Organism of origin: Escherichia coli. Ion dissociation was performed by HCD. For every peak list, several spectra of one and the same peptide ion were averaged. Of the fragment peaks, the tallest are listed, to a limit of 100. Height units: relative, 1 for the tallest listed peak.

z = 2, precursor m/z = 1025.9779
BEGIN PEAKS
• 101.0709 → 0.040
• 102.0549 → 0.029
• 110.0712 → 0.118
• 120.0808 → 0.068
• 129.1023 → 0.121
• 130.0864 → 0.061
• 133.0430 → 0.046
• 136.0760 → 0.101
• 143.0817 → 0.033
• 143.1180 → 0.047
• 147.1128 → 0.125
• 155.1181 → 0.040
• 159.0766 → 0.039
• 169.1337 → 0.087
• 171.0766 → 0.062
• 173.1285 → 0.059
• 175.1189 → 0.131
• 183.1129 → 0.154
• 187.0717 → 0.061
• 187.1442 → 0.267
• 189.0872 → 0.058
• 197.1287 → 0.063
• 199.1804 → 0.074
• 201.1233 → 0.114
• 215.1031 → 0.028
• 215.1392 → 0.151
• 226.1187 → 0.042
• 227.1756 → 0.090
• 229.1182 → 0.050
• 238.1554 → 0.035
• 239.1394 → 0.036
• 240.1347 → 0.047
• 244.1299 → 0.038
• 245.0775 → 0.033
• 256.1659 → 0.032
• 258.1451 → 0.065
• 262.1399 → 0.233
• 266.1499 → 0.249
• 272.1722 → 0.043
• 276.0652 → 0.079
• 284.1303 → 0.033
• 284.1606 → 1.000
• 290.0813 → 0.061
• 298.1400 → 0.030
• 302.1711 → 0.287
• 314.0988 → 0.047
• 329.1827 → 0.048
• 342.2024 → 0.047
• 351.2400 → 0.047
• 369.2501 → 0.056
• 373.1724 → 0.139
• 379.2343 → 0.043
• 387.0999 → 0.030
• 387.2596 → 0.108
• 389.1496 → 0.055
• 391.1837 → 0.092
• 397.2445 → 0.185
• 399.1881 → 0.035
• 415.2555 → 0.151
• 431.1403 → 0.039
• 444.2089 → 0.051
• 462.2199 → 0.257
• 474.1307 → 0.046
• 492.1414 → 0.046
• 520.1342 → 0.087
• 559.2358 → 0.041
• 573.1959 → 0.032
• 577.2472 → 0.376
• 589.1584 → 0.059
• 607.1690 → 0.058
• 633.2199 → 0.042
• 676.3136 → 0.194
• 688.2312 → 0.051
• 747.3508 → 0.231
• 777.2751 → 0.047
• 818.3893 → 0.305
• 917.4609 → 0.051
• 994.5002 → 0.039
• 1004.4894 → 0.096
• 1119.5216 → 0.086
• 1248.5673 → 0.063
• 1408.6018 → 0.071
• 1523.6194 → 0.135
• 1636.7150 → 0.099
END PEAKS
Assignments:
mz,ion
147.1128,y1 +K
262.1399,y2 +D
391.1837,y3 +E
462.2199,y4 +A
577.2472,y5 +D
676.3136,y6 +V
747.3508,y7 +A
818.3893,y8 +A
917.4609,y9 +V
1004.4894,y10 +S
1119.5216,y11 +D
1248.5673,y12 +E
1408.6018,y13 +C[+57.0215]
1523.6194,y14 +D
1636.7150,y15 +L
201.1233,b2 +IS
302.1711,b3 +T
415.2555,b4 +I
129.1023,y1-H2O
130.0864,y1-NH3
244.1299,y2-H2O
373.1724,y3-H2O
444.2089,y4-H2O
559.2358,y5-H2O
183.1129,b2-H2O
284.1606,b3-H2O
397.2445,b4-H2O
173.1285,a2
387.2596,a4
143.0817,internal AA
159.0766,internal DA-CO
171.0766,internal ST-H2O
187.0717,internal DA
187.1442,internal TI-CO
189.0872,internal ST
197.1287,internal TI-H2O
199.1804,internal IL-CO
215.1031,internal VD
215.1392,internal TI
227.1756,internal IL
229.1182,internal LD
240.1347,internal SVA-H2O
245.0775,internal ED
258.1451,internal SVA
276.0652,internal DC[+57.0215]
290.0813,internal C[+57.0215]E
329.1827,internal SVAA
342.2024,internal ILD
389.1496,internal LDC[+57.0215]
431.1403,internal DAED
492.1414,internal C[+57.0215]EDS
520.1342,internal DC[+57.0215]ED
102.0549,immonium E
133.0430,immonium C(cam)
Plausible peptides: {"ISTILDC[+57.0215]EDSVAAVDAEDK": "99%"}
Modifications: carbamidomethylation on C7
Calculated monoisotopic mass: 2049.9412 Da
Matched intensity: 79%
Cleavages seen: 17 of 18